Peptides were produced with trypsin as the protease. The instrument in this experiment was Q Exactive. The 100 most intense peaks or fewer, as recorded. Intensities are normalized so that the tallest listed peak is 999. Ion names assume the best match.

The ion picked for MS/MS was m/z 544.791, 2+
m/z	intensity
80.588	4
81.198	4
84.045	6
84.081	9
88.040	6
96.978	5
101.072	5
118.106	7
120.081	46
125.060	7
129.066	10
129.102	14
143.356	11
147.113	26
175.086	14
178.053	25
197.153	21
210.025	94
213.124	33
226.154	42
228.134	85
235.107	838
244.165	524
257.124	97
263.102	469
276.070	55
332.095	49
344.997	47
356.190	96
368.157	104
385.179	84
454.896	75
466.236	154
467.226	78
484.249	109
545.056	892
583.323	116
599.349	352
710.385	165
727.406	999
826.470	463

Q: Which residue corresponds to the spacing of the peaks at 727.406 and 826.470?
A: Gap of 99.064 observed, consistent with residue mass 99.068 for valine (V).

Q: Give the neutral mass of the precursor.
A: The expression (m/z − 1.00728) × 2 evaluates to 1087.567 Da.

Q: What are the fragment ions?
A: 84.05 [Q-NH3 immonium], 84.08 [K-NH3 immonium], 88.04 [a1], 101.07 [Q immonium], 120.08 [F immonium], 129.10 [y1-H2O], 147.11 [y1], 226.15 [y2-H2O], 228.13 [int VQ], 235.11 [a2], 244.17 [y2], 257.12 [int QQ], 263.10 [b2], 356.19 [int VQQ], 385.18 [int QQQ], 484.25 [int VQQQ], 599.35 [y5], 710.39 [y6-NH3], 727.41 [y6], 826.47 [y7]

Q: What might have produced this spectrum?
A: DFVQQQVPK (very strong, 99%)

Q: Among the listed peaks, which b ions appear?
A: b2.

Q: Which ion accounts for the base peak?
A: It is y6 at m/z 727.406: the last 6 residues (QQQVPK), charge 1+.